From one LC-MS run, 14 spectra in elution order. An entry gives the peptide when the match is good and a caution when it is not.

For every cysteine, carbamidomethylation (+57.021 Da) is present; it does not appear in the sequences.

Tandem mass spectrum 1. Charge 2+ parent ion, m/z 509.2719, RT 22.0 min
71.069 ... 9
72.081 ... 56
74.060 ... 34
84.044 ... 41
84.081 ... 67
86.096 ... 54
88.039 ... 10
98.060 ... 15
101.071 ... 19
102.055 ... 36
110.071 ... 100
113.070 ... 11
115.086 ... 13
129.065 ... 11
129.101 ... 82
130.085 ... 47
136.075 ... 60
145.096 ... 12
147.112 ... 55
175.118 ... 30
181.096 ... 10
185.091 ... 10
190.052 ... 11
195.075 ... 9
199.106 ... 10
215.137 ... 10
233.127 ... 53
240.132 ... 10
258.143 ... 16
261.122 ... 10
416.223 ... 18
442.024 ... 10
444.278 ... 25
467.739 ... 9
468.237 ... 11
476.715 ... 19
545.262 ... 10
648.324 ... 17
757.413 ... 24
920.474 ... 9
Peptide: PYANQPTVK - confident, 98%
Share of listed intensity explained: 55%; Cleavages seen: 4 of 8; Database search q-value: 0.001; From protein: DNA-directed RNA polymerase II subunit RPB3 (POLR2C, A0A671WLV4)
Matched peaks: 147.11 is y1 | 444.28 is y4 | 757.41 is y7 | 920.47 is y8 | 261.12 is b2 | 129.10 is y1-H2O | 130.09 is y1-NH3 | 233.13 is a2 | 72.08 is imm. V | 74.06 is imm. T | 84.04 is imm. Q-NH3 | 84.08 is imm. K-NH3 | 101.07 is imm. Q | 136.08 is imm. Y

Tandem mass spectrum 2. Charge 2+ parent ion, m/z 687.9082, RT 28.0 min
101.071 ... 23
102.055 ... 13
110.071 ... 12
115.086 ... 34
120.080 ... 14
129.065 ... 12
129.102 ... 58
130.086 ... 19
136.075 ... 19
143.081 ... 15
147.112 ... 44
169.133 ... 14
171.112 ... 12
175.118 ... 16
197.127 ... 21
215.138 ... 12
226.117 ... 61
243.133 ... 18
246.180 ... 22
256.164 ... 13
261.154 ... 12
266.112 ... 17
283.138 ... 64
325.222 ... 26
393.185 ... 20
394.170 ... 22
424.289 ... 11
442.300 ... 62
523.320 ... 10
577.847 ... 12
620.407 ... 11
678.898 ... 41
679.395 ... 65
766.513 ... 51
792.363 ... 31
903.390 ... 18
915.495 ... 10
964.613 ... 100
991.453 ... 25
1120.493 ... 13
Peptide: QGPQPTPVKPVVK - confident, 99%
Share of listed intensity explained: 72%; Cleavages seen: 6 of 12; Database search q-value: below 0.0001; From protein: Host cell factor 1 (hcfc1a, A0A671W5X0)
Matched peaks: 147.11 is y1 | 246.18 is y2 | 442.30 is y4 | 766.51 is y7 | 964.61 is y9 | 283.14 is b3 | 129.10 is y1-H2O | 130.09 is y1-NH3 | 424.29 is y4-H2O | 266.11 is b3-NH3 | 393.19 is b4-H2O | 394.17 is b4-NH3 | 915.50 is b9-H2O | 101.07 is a1 | 678.90 is precursor-H2O++ | 679.40 is precursor-NH3++ | 169.13 is internal-PV-CO | 197.13 is internal-PV | 226.12 is internal-PQ | 325.22 is internal-PVK | 523.32 is internal-PTPVK | 620.41 is internal-PVKPVV
Likely co-fragmented peptide: AALEAQGSCLNNK/2 at m/z 688.34, with 143.08 is b2 | 256.16 is b3 | 261.15 is y2 | 792.36 is y7 | 991.45 is y9 | 1120.49 is y10

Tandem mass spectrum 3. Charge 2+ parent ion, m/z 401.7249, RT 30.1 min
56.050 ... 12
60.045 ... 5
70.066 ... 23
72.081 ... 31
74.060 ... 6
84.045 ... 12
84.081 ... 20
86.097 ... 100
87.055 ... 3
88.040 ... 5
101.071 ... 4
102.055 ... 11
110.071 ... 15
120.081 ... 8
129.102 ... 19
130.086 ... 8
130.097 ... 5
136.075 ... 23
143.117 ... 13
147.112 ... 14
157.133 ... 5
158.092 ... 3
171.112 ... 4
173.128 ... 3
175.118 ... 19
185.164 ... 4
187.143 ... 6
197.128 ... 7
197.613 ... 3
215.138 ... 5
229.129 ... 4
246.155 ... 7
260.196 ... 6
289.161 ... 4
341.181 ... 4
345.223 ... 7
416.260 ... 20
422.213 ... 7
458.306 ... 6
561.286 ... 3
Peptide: ESGIGLAR - fairly confident, 90%
Share of listed intensity explained: 39%; Cleavages seen: 3 of 7; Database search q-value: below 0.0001; From protein: Ras-related protein Rap-1b (rap1b, A0A671W9H3)
Matched peaks: 175.12 is y1 | 246.16 is y2 | 416.26 is y4 | 158.09 is y1-NH3 | 229.13 is y2-NH3 | 102.06 is a1 | 60.05 is imm. S | 84.05 is imm. E-H2O | 86.10 is imm. L/I

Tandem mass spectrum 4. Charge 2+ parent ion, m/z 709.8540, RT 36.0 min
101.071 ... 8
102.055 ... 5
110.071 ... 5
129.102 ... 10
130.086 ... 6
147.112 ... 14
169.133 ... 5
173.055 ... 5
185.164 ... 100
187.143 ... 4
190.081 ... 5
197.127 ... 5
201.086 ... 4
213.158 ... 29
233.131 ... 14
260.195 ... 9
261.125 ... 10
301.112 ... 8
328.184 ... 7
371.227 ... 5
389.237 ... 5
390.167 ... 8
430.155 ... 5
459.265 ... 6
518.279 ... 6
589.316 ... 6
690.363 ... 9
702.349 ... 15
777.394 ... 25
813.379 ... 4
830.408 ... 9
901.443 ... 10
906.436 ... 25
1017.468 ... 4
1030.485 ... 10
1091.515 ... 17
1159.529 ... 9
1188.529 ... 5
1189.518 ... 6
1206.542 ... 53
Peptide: LVDGQESTAEEIK - confident, 99%
Share of listed intensity explained: 76%; Cleavages seen: 10 of 12; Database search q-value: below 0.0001; From protein: Medium-chain acyl-CoA ligase ACSF2, mitochondrial (ACSF2, A0A671YHJ5)
Matched peaks: 147.11 is y1 | 260.20 is y2 | 389.24 is y3 | 518.28 is y4 | 589.32 is y5 | 690.36 is y6 | 777.39 is y7 | 906.44 is y8 | 1091.52 is y10 | 1206.54 is y11 | 213.16 is b2 | 328.18 is b3 | 129.10 is y1-H2O | 130.09 is y1-NH3 | 371.23 is y3-H2O | 1017.47 is y9-NH3 | 1188.53 is y11-H2O | 1189.52 is y11-NH3 | 185.16 is a2 | 173.06 is internal-DG | 201.09 is internal-AE | 301.11 is internal-DGQ | 430.16 is internal-DGQE | 101.07 is imm. Q | 102.06 is imm. E
Likely co-fragmented peptide: M(ox)LEEAQGADVQGR/2 at m/z 710.33, with 261.13 is b2 | 390.17 is b3 | 459.27 is y4 | 702.35 is y7 | 830.41 is y8 | 901.44 is y9 | 1030.49 is y10 | 1159.53 is y11

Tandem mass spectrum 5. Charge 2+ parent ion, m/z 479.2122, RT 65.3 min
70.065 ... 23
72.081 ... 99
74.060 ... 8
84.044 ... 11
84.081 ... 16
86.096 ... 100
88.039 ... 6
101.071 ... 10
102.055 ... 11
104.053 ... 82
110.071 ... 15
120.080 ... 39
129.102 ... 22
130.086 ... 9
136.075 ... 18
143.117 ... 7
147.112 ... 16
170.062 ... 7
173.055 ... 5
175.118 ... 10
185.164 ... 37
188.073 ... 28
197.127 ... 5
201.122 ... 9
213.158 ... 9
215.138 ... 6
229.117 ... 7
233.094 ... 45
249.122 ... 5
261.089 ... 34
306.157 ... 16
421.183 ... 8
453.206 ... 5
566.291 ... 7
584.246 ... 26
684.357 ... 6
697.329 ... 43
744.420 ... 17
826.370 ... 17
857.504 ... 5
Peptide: MELYDRM - confident, 99%
Share of listed intensity explained: 49%; Cleavages seen: 5 of 6; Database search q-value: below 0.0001; From protein: Bryoporin-like (LOC115571286, A0A671XID9)
Matched peaks: 306.16 is y2 | 421.18 is y3 | 584.25 is y4 | 697.33 is y5 | 826.37 is y6 | 261.09 is b2 | 233.09 is a2 | 84.04 is imm. E-H2O | 86.10 is imm. L/I | 88.04 is imm. D | 102.06 is imm. E | 104.05 is imm. M | 136.08 is imm. Y

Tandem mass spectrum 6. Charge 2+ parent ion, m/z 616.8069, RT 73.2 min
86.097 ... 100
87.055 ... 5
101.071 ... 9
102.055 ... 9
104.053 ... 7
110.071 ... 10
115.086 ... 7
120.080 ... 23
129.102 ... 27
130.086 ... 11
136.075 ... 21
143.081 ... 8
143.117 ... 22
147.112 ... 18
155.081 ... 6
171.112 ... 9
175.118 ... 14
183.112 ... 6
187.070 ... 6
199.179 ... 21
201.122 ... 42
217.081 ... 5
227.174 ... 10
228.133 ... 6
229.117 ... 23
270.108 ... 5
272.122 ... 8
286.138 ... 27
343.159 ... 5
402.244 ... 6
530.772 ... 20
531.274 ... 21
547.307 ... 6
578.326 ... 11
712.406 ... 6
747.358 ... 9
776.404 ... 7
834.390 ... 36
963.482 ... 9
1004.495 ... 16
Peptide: DLGLSESELNR - confident, 99%
Share of listed intensity explained: 53%; Cleavages seen: 6 of 10; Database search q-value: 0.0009; From protein: Centrosomal protein 43 (cep43, A0A671TWP5)
Matched peaks: 175.12 is y1 | 402.24 is y3 | 747.36 is y6 | 834.39 is y7 | 1004.50 is y9 | 229.12 is b2 | 286.14 is b3 | 201.12 is a2 | 143.12 is internal-LG-CO | 171.11 is internal-LG | 217.08 is internal-SE | 228.13 is internal-LN | 86.10 is imm. L/I | 87.06 is imm. N | 102.06 is imm. E

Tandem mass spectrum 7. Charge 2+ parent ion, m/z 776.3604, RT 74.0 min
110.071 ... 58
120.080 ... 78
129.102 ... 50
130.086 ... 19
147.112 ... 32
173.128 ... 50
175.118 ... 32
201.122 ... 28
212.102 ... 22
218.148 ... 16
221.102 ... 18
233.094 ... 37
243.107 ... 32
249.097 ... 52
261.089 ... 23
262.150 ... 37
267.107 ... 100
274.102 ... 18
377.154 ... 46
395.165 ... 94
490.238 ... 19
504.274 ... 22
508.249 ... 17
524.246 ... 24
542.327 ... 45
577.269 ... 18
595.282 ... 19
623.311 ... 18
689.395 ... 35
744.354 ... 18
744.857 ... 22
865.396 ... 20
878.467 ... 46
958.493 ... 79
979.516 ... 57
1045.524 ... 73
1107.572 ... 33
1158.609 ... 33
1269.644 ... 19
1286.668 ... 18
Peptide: DASLHVFSDASGAM(ox)K - fairly confident, 90%
Share of listed intensity explained: 20%; Cleavages seen: 4 of 14; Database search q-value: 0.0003; From protein: Scinderin like a (scinla, A0A671V110)
Matched peaks: 147.11 is y1 | 274.10 is b3 | 524.25 is b5 | 623.31 is b6 | 129.10 is y1-H2O | 130.09 is y1-NH3 | 110.07 is imm. H | 120.08 is imm. F
Likely co-fragmented peptide: EHQISPGDFPNLAK/2 at m/z 776.89, with 218.15 is y2 | 267.11 is b2 | 395.17 is b3 | 508.25 is b4 | 542.33 is y5 | 595.28 is b5 | 689.40 is y6 | 958.49 is y9 | 1158.61 is y11 | 1286.67 is y12

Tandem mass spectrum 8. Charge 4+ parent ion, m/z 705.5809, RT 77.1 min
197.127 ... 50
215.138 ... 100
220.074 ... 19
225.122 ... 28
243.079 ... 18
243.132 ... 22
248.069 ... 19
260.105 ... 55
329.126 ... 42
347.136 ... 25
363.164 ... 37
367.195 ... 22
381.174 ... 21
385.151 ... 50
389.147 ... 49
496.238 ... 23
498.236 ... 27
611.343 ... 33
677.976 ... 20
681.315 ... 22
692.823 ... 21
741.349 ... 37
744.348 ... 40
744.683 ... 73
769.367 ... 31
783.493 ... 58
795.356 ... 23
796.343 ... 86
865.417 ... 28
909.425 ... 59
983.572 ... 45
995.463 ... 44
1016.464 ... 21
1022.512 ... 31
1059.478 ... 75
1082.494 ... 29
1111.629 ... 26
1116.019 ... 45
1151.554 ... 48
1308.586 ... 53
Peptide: ELCSVISADDHGVKPESPESSVEGYK - fairly confident, 90%
Share of listed intensity explained: 49%; Cleavages seen: 10 of 25; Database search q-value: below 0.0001; From protein: 2',3'-cyclic-nucleotide 3'-phosphodiesterase (cnp, A0A671XM69)
Matched peaks: 367.20 is y3 | 496.24 is y4 | 769.37 is y7 | 995.46 is y9 | 498.24 is y9++ | 1082.49 is y10 | 1308.59 is y12 | 865.42 is y16++ | 1059.48 is y20++ | 1116.02 is y21++ | 744.35 is y21+++ | 243.13 is b2 | 225.12 is b2-H2O | 385.15 is b3-H2O | 215.14 is a2 | 329.13 is internal-CSV-H2O | 347.14 is internal-CSV | 744.68 is y21+++ iso1

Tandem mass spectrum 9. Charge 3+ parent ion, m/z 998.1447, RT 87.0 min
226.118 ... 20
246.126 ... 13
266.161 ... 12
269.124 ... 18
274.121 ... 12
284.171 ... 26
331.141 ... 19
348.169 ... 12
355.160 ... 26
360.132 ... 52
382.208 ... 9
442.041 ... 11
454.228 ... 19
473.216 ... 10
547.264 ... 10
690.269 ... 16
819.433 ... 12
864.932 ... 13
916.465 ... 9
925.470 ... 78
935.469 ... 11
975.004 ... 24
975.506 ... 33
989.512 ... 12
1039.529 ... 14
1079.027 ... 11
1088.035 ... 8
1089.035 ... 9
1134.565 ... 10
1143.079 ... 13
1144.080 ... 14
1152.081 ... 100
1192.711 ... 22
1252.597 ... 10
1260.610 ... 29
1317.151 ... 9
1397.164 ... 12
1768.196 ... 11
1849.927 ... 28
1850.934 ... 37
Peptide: AQCLGCPQEVPDNSEDLRGPLTASIHK - fairly confident, 90%
Share of listed intensity explained: 79%; Cleavages seen: 10 of 26; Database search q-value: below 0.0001; From protein: Cystatin kininogen-type domain-containing protein (kng1, A0A671TP38)
Matched peaks: 284.17 is y2 | 1192.71 is y11 | 819.43 is y15++ | 1849.93 is y17 | 925.47 is y17++ | 975.00 is y18++ | 1039.53 is y19++ | 1152.08 is y21++ | 1260.61 is y23++ | 1317.15 is y24++ | 1397.16 is y25++ | 360.13 is b3 | 473.22 is b4 | 690.27 is b6 | 266.16 is y2-H2O | 916.47 is y17-H2O++ | 1143.08 is y21-H2O++ | 226.12 is internal-PQ | 246.13 is internal-CL-CO | 274.12 is internal-CL | 331.14 is internal-CLG | 355.16 is internal-PQE | 454.23 is internal-PQEV | 975.51 is y18++ iso1 | 1850.93 is y17 iso1

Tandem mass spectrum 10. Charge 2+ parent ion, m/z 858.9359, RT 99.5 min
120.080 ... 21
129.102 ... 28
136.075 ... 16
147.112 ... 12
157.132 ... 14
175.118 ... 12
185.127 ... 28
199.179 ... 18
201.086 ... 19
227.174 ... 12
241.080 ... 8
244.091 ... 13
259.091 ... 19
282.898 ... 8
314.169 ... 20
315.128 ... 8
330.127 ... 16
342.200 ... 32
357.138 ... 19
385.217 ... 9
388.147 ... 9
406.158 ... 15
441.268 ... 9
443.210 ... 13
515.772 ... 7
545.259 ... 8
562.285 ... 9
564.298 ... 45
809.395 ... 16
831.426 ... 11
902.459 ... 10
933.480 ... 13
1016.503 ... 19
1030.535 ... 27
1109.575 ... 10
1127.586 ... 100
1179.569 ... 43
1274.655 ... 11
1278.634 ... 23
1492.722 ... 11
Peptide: LAEEFPPGEVLTDTAK - fairly confident, 90%
Share of listed intensity explained: 63%; Cleavages seen: 7 of 15; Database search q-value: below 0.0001; From protein: non-specific serine/threonine protein kinase (VRK1, A0A671XG79)
Matched peaks: 147.11 is y1 | 933.48 is y9 | 1030.54 is y10 | 515.77 is y10++ | 1127.59 is y11 | 564.30 is y11++ | 1274.66 is y12 | 185.13 is b2 | 314.17 is b3 | 443.21 is b4 | 129.10 is y1-H2O | 1109.58 is y11-H2O | 157.13 is a2 | 201.09 is internal-AE | 241.08 is internal-EE-H2O | 259.09 is internal-EE | 330.13 is internal-AEE | 342.20 is internal-EVL | 388.15 is internal-EEF-H2O | 406.16 is internal-EEF | 120.08 is imm. F

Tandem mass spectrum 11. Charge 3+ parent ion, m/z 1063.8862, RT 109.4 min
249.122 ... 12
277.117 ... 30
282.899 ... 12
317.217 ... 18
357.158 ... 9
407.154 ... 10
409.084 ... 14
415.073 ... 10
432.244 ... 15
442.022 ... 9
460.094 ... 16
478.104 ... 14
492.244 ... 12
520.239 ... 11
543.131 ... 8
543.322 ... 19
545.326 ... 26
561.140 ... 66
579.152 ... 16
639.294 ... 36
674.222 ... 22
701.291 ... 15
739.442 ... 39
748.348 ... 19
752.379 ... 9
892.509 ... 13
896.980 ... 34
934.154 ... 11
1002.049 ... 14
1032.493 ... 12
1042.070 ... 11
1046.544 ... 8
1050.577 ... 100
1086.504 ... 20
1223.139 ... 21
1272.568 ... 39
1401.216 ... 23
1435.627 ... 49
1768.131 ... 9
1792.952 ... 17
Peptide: FELPMGASEQPPLPQQTQNQTKPVPTIGR - tentative, 60%
Matched peaks: 543.32 is y5 | 739.44 is y7 | 1792.95 is y16 | 896.98 is y16++ | 1002.05 is y18++ | 1050.58 is y19++ | 277.12 is b2 | 1042.07 is y19-NH3++ | 249.12 is a2 | 357.16 is internal-PMGA

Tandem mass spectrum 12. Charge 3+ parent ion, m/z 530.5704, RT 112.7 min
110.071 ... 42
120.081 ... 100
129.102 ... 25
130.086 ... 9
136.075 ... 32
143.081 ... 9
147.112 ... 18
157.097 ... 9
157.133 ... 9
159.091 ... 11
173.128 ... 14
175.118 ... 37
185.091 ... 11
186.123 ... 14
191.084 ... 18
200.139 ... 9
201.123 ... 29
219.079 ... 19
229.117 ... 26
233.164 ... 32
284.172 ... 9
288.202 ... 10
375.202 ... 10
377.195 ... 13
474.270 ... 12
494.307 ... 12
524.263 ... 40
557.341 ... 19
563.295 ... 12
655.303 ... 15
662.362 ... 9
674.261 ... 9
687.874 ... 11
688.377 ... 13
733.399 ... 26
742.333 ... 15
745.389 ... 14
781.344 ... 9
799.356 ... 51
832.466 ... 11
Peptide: MSMASPSVGSMFMAR - confident, 99%
Share of listed intensity explained: 47%; Cleavages seen: 7 of 14; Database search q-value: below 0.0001; From protein: Keratin 5 (LOC115584555, A0A671UA90)
Matched peaks: 175.12 is y1 | 377.20 is y3 | 524.26 is y4 | 655.30 is y5 | 742.33 is y6 | 799.36 is y7 | 219.08 is b2 | 781.34 is y7-H2O | 674.26 is b7-H2O | 191.08 is a2 | 129.10 is internal-VG-CO | 157.10 is internal-VG | 185.09 is internal-SP | 120.08 is imm. F

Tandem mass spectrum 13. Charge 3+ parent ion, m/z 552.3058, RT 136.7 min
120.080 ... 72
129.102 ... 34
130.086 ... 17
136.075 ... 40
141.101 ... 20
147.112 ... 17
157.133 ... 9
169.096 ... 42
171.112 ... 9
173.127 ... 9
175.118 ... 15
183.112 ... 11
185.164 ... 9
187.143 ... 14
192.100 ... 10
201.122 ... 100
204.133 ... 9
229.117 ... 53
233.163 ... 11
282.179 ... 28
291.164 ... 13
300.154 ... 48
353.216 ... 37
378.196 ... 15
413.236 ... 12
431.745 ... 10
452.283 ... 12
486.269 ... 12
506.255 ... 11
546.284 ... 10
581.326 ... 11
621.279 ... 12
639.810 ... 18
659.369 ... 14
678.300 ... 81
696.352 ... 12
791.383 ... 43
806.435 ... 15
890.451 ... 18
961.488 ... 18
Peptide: DLALPAIAVIGDQSSGK - confident, 99%
Share of listed intensity explained: 69%; Cleavages seen: 14 of 16; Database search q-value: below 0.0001
Matched peaks: 147.11 is y1 | 204.13 is y2 | 291.16 is y3 | 378.20 is y4 | 506.26 is y5 | 621.28 is y6 | 678.30 is y7 | 791.38 is y8 | 890.45 is y9 | 961.49 is y10 | 229.12 is b2 | 300.15 is b3 | 413.24 is b4 | 581.33 is b6 | 129.10 is y1-H2O | 130.09 is y1-NH3 | 201.12 is a2 | 141.10 is internal-PA-CO | 169.10 is internal-PA | 171.11 is internal-AV | 282.18 is internal-ALP | 353.22 is internal-ALPA | 452.28 is internal-PAIAV

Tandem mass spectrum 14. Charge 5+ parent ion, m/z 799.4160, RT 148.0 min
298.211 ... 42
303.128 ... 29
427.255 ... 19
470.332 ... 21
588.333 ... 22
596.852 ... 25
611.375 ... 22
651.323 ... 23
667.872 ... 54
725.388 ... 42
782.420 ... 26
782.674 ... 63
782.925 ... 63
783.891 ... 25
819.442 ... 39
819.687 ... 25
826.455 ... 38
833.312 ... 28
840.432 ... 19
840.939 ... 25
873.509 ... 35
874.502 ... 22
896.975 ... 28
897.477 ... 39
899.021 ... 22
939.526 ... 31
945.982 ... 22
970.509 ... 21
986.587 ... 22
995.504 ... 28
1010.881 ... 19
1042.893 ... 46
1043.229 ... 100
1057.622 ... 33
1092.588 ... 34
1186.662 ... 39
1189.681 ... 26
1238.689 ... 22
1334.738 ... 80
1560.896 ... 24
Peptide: SQSSNDTFPTAMHIAAATEVHHVLLPGLQTLHDALAAK - tentative, 60%
Matched peaks: 588.33 is y6 | 725.39 is y7 | 939.53 is y9 | 1334.74 is y13 | 667.87 is y13++ | 1560.90 is y15 | 899.02 is y17++ | 1238.69 is y24++ | 1042.89 is y30+++ | 303.13 is b3 | 651.32 is internal-PTAMHI | 1043.23 is y30+++ iso1

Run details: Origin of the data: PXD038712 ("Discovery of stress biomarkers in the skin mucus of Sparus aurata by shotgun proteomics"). The sample originates from Sparus aurata. Recorded for this sample: material: skin mucus; treatment: hypoxia. Protease used: trypsin. Mass spectrometer used: Q Exactive.